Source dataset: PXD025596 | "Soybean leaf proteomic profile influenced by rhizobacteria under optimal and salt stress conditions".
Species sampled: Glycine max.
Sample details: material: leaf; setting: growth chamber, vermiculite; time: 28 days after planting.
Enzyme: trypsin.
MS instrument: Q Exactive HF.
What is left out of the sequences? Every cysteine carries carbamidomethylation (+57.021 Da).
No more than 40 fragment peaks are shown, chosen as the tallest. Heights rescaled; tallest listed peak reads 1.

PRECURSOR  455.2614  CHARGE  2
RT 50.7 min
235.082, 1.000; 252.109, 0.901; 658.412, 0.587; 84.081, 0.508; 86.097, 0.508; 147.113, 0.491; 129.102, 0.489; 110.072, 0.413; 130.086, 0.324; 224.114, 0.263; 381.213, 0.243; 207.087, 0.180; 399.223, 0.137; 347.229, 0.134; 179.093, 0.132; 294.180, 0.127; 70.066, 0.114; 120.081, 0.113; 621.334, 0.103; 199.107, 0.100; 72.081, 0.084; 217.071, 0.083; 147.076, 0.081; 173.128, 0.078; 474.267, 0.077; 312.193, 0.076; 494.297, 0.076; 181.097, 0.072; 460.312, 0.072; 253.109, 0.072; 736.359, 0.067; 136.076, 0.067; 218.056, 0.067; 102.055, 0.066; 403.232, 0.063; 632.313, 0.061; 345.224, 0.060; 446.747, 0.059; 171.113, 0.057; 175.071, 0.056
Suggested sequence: NHPTLSIK (very high)
Elemental formula: C40H68N12O12; Monoisotopic mass: 908.5080 Da; Precursor error: +0.3 ppm; Matched intensity: 79%; Neutral mass: 908.508 Da
Peak assignments:
147.113 → y1+
347.229 → y3+
460.312 → y4+
658.412 → y6+
252.109 → b2+
129.102 → y1-H2O+
130.086 → y1-NH3+
235.082 → b2-NH3+
632.313 → b6-H2O+
224.114 → a2+
446.747 → precursor-NH3++
171.113 → PT-CO internal
181.097 → PT-H2O internal
199.107 → PT internal
294.180 → PTL-H2O internal
312.193 → PTL internal
399.223 → PTLS internal
70.066 → imm(P)
84.081 → imm(K-NH3)
86.097 → imm(L/I)
110.072 → imm(H)